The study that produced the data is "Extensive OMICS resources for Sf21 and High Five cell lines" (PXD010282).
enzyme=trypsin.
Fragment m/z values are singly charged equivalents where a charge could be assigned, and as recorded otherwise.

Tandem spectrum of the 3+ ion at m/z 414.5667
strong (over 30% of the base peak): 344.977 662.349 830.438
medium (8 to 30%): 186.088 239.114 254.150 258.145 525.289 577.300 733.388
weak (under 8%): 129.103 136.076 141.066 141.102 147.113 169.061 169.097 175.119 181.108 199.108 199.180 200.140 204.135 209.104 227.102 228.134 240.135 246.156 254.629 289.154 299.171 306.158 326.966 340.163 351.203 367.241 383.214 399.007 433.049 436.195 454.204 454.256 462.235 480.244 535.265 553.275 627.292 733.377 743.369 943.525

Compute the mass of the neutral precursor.
1240.678 Da; that is (m/z − 1.00728) times 3.

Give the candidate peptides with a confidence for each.
ANLLPAHAAHAR
Assignment confidence: firm, 99%

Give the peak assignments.
169.06: b2-17, 175.12: y1, 186.09: b2, 246.16: y2, 299.17: b3, 306.16: PAH internal, 383.21: y3, 454.26: y4, 525.29: y5, 662.35: y6, 733.39: y7, 830.44: y8, 943.53: y9